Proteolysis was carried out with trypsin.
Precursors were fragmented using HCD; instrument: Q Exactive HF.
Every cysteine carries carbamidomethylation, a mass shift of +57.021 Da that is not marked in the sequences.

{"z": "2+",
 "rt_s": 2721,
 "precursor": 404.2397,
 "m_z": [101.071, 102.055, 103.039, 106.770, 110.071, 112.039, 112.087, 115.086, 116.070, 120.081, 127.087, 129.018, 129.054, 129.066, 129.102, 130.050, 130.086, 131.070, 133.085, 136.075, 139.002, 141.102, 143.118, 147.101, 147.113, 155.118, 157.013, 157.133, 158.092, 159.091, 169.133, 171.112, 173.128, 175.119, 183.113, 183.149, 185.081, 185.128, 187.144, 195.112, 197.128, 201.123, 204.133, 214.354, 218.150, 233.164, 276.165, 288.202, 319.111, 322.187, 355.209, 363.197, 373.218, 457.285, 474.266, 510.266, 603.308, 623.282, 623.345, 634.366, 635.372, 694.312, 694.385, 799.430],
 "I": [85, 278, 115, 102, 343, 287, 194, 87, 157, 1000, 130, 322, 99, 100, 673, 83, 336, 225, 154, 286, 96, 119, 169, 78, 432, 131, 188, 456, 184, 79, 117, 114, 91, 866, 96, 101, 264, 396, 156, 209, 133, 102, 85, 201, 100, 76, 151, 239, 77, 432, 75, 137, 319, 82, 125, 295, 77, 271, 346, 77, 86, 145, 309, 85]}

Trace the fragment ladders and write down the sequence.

Precursor m/z 404.2397 at 2+ works out to 806.465 Da neutral mass.

y ions in order from the C-terminus, measured from water plus a proton (19.018):
y1 175.119: +156.101 = R
y2 276.165: +101.046 = T
y3 363.197: +87.032 = S
y4 510.266: +147.069 = F
y5 623.345: +113.079 = L/I
y6 694.385: +71.040 = A
From the last y ion to the intact peptide (MH+): 113.09 = L/I

Match = IALFSTR, mass (calc.) = 806.465 Da. These steps cannot tell L from I.

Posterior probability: 99%
Annotation: 112.087 is imm R-NH3, 120.081 is imm F, 157.133 is a2, 158.092 is y1-NH3, 175.119 is y1, 185.128 is b2, 276.165 is y2, 363.197 is y3, 510.266 is y4, 623.345 is y5, 694.385 is y6